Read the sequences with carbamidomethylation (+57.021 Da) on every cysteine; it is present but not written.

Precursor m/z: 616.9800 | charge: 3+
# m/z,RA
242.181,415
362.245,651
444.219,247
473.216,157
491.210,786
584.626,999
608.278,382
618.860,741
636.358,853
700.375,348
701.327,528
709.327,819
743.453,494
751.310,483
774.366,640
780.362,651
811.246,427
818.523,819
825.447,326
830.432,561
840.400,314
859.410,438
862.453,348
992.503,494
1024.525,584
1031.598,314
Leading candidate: GIMNGVDAVVLATGNDFR
Probability correct: 0.90
Modifications: none; Calculated mass: 1847.9200 Da; Matched intensity: 20%; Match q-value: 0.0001; Observed mass: 1847.918 Da; Order taken from the database: G1-G5, V6-V9, V10-L11, G14-R18
Peak assignments:
mz,ion
709.327,y_6
780.362,y_7
992.503,y_9
608.278,y_5
840.400,b_9-NH3
473.216,b_5

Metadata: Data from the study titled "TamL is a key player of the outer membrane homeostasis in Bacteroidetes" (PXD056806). Derived from Flavobacterium johnsoniae. Experimental condition: medium: CYE medium. For digestion, trypsin was used. The instrument in this experiment was timsTOF Pro.